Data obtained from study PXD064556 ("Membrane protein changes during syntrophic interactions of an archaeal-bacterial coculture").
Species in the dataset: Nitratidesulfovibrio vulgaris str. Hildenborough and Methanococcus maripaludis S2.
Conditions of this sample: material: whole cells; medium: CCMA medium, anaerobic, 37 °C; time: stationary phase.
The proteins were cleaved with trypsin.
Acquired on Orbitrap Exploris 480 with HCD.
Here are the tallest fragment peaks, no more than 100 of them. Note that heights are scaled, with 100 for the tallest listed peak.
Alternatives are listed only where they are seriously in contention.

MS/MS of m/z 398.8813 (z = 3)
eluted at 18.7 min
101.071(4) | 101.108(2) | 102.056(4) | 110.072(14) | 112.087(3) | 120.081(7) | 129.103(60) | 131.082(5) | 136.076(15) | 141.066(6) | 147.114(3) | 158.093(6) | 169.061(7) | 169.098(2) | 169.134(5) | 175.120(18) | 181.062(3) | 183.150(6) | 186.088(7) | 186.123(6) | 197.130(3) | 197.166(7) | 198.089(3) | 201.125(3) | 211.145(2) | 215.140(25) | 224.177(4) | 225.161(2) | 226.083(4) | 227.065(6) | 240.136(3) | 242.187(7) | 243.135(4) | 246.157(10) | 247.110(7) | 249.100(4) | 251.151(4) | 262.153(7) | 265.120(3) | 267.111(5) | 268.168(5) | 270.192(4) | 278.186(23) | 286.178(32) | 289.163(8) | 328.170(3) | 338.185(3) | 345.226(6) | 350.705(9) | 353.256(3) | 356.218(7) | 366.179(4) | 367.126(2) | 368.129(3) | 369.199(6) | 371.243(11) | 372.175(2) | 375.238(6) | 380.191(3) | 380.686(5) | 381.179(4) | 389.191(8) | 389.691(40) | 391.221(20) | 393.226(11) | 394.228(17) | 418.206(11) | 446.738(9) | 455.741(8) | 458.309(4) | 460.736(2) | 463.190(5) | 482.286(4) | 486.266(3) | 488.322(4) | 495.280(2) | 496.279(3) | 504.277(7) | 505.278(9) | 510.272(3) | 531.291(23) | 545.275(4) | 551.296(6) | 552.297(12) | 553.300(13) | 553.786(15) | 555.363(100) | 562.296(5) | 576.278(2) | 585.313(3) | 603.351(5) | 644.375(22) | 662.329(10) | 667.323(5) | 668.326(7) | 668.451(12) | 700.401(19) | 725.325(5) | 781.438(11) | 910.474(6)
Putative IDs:
#1 ANVEHLLENR (confident)
Modifications: none
Calculated mass: 1193.6153 Da
Mass error: +5.7 ppm
Intensity explained: 24%
Bond coverage: 9 of 9
Protein: UDP-glucuronate decarboxylase (DVU_2455, Q728Z7)
Location: 43-52
Neutral mass: 1193.622 Da
Identified fragments: y1 = 175.120, y2 = 289.163, y3 = 418.206, y4 = 531.291, y5 = 644.375, y6 = 781.438, y6²⁺ = 391.221, y7 = 910.474, y7²⁺ = 455.741, y8²⁺ = 505.278, y9²⁺ = 562.296, b2 = 186.088, y7-H2O²⁺ = 446.738, y9-NH3²⁺ = 553.786, b2-NH3 = 169.061, a2 = 158.093, LLE internal = 356.218, VEH internal = 366.179, EHL internal = 380.191, immonium E = 102.056, immonium H = 110.072, immonium R-NH3 = 112.087